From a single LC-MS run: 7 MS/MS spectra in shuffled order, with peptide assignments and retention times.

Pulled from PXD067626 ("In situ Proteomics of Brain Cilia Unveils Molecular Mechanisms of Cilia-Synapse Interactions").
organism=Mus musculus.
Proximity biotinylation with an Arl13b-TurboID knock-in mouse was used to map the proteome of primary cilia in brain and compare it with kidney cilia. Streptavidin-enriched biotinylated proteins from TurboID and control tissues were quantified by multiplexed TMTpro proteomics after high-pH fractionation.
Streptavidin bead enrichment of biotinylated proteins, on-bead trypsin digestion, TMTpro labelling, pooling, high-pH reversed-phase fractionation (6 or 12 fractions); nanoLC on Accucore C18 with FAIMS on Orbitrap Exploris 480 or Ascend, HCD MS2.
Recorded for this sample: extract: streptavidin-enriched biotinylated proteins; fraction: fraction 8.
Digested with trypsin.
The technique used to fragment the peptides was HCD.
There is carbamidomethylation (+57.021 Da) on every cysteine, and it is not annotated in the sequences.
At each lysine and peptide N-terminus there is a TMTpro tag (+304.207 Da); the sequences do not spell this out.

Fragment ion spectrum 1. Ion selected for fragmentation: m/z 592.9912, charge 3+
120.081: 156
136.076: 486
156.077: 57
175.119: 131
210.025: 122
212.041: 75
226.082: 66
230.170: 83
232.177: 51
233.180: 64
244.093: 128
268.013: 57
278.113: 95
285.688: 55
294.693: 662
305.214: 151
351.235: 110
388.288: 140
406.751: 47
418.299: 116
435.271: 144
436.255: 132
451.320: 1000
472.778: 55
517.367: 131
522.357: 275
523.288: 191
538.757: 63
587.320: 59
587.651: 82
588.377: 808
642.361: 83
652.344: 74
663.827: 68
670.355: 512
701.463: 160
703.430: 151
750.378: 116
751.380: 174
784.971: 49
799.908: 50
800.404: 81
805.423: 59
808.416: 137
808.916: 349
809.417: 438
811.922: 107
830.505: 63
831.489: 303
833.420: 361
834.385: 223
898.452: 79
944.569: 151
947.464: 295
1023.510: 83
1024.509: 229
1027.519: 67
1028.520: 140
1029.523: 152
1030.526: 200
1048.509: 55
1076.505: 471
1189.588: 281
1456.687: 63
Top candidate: MSFYNELHK 99%
Marked peaks: 120.081: F immonium; 136.076: Y immonium; 226.082: int NE-H2O; 244.093: int NE; 278.113: int YN; 294.693: y2++; 305.214: cleaved tag; 351.235: y3++; 406.751: y4-H2O++; 436.255: b1; 451.320: y1; 472.778: y5++; 523.288: b2; 587.320: p-NH3+++; 587.651: p-NH3+++ 13C; 588.377: y2; 642.361: a3; 652.344: b3-H2O; 663.827: b8++; 670.355: b3; 701.463: y3; 805.423: a4; 830.505: y4; 833.420: b4; 947.464: b5; 1048.509: a6; 1076.505: b6; 1189.588: b7
tR = 58.1 min

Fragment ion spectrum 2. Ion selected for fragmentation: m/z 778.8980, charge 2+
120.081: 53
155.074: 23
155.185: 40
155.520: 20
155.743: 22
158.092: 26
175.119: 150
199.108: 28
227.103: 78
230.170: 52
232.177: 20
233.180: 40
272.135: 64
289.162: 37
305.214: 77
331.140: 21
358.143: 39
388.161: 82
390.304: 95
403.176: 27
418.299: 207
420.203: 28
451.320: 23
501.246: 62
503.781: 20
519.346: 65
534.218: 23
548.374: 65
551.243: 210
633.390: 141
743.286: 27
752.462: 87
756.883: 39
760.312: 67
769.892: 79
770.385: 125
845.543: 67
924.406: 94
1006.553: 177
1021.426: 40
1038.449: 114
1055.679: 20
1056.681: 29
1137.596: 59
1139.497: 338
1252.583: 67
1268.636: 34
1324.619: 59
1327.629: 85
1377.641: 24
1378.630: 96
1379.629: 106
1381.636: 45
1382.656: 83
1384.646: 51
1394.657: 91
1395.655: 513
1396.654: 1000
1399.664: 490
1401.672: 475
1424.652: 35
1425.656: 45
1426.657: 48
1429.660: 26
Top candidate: LTNFPEMMNR 99%
Marked peaks: 120.081: F immonium; 158.092: y1-NH3; 175.119: y1; 272.135: y2-NH3; 289.162: y2; 305.214: cleaved tag; 358.143: int PEM; 390.304: a1; 403.176: y3-NH3; 418.299: b1; 420.203: y3; 519.346: b2; 534.218: y4-NH3; 551.243: y4; 633.390: b3; 760.312: y6-NH3; 769.892: p-H2O++; 770.385: p-NH3++; 924.406: y7; 1006.553: b6; 1021.426: y8-NH3; 1038.449: y8; 1137.596: b7; 1139.497: y9; 1268.636: b8
tR = 66.8 min

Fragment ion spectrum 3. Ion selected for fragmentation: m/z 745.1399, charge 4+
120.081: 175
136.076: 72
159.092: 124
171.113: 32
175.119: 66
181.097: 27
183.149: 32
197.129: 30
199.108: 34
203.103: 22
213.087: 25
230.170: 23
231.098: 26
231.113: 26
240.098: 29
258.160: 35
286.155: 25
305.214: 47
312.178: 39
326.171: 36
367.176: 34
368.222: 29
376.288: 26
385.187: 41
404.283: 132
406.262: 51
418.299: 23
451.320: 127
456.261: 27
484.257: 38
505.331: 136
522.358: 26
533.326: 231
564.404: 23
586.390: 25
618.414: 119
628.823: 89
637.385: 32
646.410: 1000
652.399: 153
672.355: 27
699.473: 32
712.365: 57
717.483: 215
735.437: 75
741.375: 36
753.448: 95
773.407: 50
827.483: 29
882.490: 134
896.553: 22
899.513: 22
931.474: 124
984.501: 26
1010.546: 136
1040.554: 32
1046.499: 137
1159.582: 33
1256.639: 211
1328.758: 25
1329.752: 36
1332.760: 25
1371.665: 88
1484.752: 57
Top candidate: TVFTEQPTWVIDPIDGTTNFVHR 99%
Marked peaks: 120.081: F immonium; 159.092: W immonium; 171.113: int PT-CO; 175.119: y1; 181.097: int PT-H2O; 199.108: int PT; 203.103: int TT; 213.087: int DP; 231.098: int TE; 258.160: int WV-CO; 286.155: int WV; 305.214: cleaved tag; 312.178: y2; 326.171: int IDP; 367.176: int PTW-H2O; 385.187: int PTW; 406.262: b1; 484.257: int PTWV; 505.331: b2; 628.823: y11++; 652.399: b3; 672.355: y5; 712.365: int PTWVID; 735.437: b4-H2O; 753.448: b4; 773.407: y6; 882.490: b5; 931.474: y8; 984.501: y17++; 1010.546: b6; 1046.499: y9; 1159.582: y10; 1256.639: y11; 1371.665: y12; 1484.752: y13
tR = 79.6 min

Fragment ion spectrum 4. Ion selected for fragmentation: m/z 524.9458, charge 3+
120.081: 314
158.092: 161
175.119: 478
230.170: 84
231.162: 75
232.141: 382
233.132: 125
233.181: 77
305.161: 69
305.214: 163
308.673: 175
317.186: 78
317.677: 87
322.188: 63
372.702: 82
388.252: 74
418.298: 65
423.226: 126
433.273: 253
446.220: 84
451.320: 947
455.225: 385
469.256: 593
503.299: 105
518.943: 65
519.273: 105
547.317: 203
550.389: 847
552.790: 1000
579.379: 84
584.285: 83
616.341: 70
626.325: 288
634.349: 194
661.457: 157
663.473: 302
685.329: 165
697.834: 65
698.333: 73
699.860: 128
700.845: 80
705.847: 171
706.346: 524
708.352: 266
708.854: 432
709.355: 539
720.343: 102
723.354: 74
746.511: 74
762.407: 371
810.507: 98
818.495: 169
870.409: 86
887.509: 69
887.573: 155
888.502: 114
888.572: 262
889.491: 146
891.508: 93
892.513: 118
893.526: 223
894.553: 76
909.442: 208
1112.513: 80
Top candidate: RQNGQTDFFR 99%
Marked peaks: 120.081: F immonium; 158.092: y1-NH3; 175.119: y1; 231.162: b1++; 305.161: y2-NH3; 305.214: cleaved tag; 322.188: y2; 469.256: y3; 518.943: p-H2O+++; 519.273: p-NH3+++; 552.790: b7++; 584.285: y4; 626.325: b8++; 685.329: y5; 699.860: b9++; 870.409: y7; 888.502: b5; 1112.513: y9
tR = 21.9 min

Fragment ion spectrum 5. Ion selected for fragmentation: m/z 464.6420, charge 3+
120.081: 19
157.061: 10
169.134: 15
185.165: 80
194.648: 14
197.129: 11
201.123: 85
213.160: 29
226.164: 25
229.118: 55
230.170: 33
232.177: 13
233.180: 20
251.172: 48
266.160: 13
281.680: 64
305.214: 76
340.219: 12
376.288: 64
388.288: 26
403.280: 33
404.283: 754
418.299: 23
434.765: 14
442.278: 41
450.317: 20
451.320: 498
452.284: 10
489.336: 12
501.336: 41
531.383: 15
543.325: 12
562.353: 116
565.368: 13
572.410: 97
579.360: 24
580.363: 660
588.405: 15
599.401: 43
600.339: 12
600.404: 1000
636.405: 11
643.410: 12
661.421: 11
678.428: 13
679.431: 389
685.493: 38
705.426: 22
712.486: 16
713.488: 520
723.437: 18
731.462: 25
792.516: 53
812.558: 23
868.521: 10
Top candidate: VPVIVEK 99%
Marked peaks: 169.134: int PV-CO; 185.165: int VI-CO; 197.129: int PV; 201.123: int VE-CO; 213.160: int VI; 226.164: y1++; 229.118: int VE; 281.680: y2-H2O++; 305.214: cleaved tag; 340.219: y3++; 376.288: a1; 404.283: b1; 451.320: y1; 501.336: b2; 562.353: y2-H2O; 572.410: a3; 580.363: y2; 600.404: b3; 661.421: y3-H2O; 679.431: y3; 685.493: a4; 713.488: b4; 792.516: y4; 812.558: b5
tR = 59.9 min

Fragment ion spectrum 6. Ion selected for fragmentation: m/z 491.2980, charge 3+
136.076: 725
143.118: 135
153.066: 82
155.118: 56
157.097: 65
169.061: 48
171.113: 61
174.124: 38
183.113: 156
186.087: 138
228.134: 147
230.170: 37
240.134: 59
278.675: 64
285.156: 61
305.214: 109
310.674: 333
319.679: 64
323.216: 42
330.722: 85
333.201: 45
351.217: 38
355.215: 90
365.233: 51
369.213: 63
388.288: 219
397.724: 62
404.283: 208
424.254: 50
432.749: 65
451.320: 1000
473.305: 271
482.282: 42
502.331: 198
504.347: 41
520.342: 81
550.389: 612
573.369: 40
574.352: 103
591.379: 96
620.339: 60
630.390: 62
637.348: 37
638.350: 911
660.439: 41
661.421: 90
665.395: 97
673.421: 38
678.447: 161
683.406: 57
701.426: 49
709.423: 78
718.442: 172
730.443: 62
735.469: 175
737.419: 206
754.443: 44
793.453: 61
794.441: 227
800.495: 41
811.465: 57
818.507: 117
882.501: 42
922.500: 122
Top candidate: VSM(ox)VGQVK 99%
Marked peaks: 157.097: int VG; 186.087: int GQ; 228.134: int QV; 285.156: int VGQ; 305.214: cleaved tag; 404.283: b1; 451.320: y1; 473.305: b2-H2O; 550.389: y2; 574.352: b3-CH4SO; 620.339: b3-H2O; 638.350: b3; 660.439: y3-H2O; 661.421: y3-NH3; 673.421: b4-CH4SO; 678.447: y3; 709.423: a4; 718.442: y4-NH3; 730.443: b5-CH4SO; 735.469: y4; 737.419: b4; 794.441: b5; 922.500: b6
tR = 35.2 min

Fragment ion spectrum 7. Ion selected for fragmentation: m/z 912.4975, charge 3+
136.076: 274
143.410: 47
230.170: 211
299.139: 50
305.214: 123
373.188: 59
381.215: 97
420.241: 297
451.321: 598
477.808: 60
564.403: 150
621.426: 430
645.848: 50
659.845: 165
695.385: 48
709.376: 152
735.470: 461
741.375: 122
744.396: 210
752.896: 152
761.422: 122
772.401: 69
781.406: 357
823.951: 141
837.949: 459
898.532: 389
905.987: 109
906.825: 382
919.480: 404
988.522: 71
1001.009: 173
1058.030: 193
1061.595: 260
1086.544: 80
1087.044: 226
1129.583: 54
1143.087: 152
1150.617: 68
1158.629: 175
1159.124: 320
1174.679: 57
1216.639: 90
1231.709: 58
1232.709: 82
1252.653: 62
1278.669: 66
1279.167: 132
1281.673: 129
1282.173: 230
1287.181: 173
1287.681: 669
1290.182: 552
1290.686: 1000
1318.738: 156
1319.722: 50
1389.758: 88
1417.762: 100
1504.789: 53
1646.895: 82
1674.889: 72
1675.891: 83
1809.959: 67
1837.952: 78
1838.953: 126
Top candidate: DQGRPFQGQVSGLYYNGLK 99%
Marked peaks: 136.076: Y immonium; 305.214: cleaved tag; 373.188: int PFQ; 381.215: b4++; 420.241: b1; 451.321: y1; 564.403: y2; 621.426: y3; 659.845: b9++; 709.376: b10++; 735.470: y4; 744.396: b4-NH3; 752.896: b11++; 761.422: b4; 772.401: b12-H2O++; 781.406: b12++; 837.949: b13++; 898.532: y5; 906.825: p-NH3+++; 919.480: b14++; 988.522: b6-NH3; 1001.009: b15++; 1058.030: b16++; 1061.595: y6; 1086.544: b17++; 1143.087: b18++; 1158.629: y18++; 1159.124: y18++ 13C; 1174.679: y7; 1231.709: y8; 1232.709: y8 13C; 1318.738: y9; 1389.758: a10; 1417.762: b10; 1504.789: b11; 1646.895: a13; 1674.889: b13; 1675.891: b13 13C; 1809.959: a14; 1837.952: b14; 1838.953: b14 13C
tR = 65.8 min